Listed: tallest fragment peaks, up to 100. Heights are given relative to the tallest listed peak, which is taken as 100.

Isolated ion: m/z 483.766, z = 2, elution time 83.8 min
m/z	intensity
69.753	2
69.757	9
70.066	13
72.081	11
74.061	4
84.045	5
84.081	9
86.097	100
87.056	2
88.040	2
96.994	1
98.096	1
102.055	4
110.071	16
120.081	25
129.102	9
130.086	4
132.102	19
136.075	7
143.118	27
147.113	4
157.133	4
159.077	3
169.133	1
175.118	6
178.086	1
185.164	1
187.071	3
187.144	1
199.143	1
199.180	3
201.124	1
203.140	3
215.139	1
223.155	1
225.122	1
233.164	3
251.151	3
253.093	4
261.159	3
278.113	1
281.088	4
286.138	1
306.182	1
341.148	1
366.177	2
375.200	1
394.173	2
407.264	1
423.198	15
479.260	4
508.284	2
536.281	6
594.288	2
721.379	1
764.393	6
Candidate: [Carbamidomethyl]-IDHILDAL
Posterior probability: 0.50
Precursor neutral mass: 965.517 Da
Fragment annotation: y1 at 132.102; y2 at 203.140; b2 at 286.138; b3 at 423.198; b4 at 536.281; b6 at 764.393; a1 at 143.118; a4 at 508.284; int DA-CO at 159.077; int DA at 187.071; int HI-CO at 223.155; int HI at 251.151; int DH at 253.093; int DHI at 366.177; int DHIL at 479.260; imm. L/I at 86.097; imm. D at 88.040; imm. H at 110.071

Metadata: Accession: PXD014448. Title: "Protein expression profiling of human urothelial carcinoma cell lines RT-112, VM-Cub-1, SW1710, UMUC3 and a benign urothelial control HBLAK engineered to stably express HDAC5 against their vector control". Biological source: Homo sapiens. Sample details: strain: UM-UC-3; material: cultured cells; genotype: empty vector control; health: urothelial carcinoma; medium: DMEM GlutaMAX with 10% fetal calf serum. Protein cleavage by trypsin. Tandem mass spectra were obtained on Q Exactive by means of HCD fragmentation.